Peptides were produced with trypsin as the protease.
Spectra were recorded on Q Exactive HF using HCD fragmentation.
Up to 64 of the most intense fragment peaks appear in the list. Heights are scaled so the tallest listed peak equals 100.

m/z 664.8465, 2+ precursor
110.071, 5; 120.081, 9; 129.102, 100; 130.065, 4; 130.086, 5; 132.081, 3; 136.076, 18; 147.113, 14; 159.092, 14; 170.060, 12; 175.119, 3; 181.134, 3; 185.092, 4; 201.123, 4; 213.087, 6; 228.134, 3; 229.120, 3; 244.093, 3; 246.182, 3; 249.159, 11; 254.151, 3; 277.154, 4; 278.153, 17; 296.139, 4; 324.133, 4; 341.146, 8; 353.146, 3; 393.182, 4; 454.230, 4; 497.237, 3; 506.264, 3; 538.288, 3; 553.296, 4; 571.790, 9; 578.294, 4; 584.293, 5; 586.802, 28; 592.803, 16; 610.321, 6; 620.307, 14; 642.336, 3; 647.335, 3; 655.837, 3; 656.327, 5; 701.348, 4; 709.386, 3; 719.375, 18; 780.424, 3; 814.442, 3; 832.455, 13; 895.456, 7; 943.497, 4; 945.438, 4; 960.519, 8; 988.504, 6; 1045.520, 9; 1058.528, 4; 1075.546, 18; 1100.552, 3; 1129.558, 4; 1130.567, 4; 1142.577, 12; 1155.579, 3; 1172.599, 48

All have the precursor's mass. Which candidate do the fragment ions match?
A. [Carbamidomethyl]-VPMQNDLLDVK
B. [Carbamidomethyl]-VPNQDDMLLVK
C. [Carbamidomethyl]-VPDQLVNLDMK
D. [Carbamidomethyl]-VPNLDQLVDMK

(C)
b and y ion matches: 6 for A, 6 for B, 15 for C and 7 for D.

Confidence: 0.85
Fragment annotation: 129.102: a1; 130.086: y1-NH3; 147.113: y1; 185.092: PD-CO internal; 201.123: LD-CO internal; 213.087: PD internal; 228.134: NL internal; 229.120: LD internal; 244.093: DQ internal; 254.151: b2; 278.153: y2; 341.146: PDQ internal; 393.182: y3; 454.230: PDQL internal; 497.237: b4; 506.264: y4; 553.296: PDQLV internal; 578.294: y10-NH3^2+; 586.802: y10^2+; 610.321: b5; 620.307: y5; 655.837: precursor-H2O^2+; 709.386: b6; 719.375: y6; 814.442: y7-H2O; 832.455: y7; 943.497: y8-NH3; 960.519: y8; 1058.528: y9-NH3; 1075.546: y9; 1155.579: y10-NH3; 1172.599: y10